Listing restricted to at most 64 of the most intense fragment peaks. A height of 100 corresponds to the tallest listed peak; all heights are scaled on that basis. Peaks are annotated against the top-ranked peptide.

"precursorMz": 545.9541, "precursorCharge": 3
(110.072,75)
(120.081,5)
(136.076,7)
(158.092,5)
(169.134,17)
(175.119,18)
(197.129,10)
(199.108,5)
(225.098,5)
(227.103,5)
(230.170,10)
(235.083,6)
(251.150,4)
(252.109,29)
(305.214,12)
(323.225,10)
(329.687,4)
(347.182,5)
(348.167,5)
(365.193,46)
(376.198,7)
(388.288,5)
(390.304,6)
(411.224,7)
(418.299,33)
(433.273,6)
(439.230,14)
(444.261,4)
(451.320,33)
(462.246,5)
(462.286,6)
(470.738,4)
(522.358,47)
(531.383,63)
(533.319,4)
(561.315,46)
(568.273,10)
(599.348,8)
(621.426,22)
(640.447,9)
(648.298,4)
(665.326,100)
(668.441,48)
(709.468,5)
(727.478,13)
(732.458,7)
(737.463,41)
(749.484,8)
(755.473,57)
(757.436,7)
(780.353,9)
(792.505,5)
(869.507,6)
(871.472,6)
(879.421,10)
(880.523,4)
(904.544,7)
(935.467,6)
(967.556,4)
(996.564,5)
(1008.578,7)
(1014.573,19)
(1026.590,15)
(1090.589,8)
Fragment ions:
175.12  y1 +R
439.23  y3 +TY
568.27  y4 +E
665.33  y5 +P
780.35  y6 +D
879.42  y7 +V
252.11  b2 +NH
365.19  b3 +L
462.25  b4 +P
561.32  b5 +V
329.69  b6 2+ +P
757.44  b7 +V
158.09  y1-NH3
648.30  y5-NH3
235.08  b2-NH3
347.18  b3-H2O
348.17  b3-NH3
533.32  a5
411.22  int. PVVD
110.07  imm. H
136.08  imm. Y
Matches:
* NHLPVPVVDPETYR [99%]
Modifications: none
Chemical formula: C74H114N20O22
Monoisotopic mass: 1634.8417 Da
Precursor mass error: -0.7 ppm
Explained intensity: 41%
Bonds covered: 11 of 13
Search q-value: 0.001
Source protein: sulfite oxidase (SUOX, A0A9F2KVL2)
Residues: 225-238
Observed mass: 1634.840 Da

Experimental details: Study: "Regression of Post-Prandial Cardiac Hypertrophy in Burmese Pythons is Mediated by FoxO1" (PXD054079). Sample from Python bivittatus. Experimental condition: material: heart ventricle tissue; mixed: pooled feeding timepoints (TMT multiplex). The digestion used trypsin. Instrument for these spectra: Q Exactive HF-X. Fragments with a clear isotope pattern were recalculated as singly charged ions.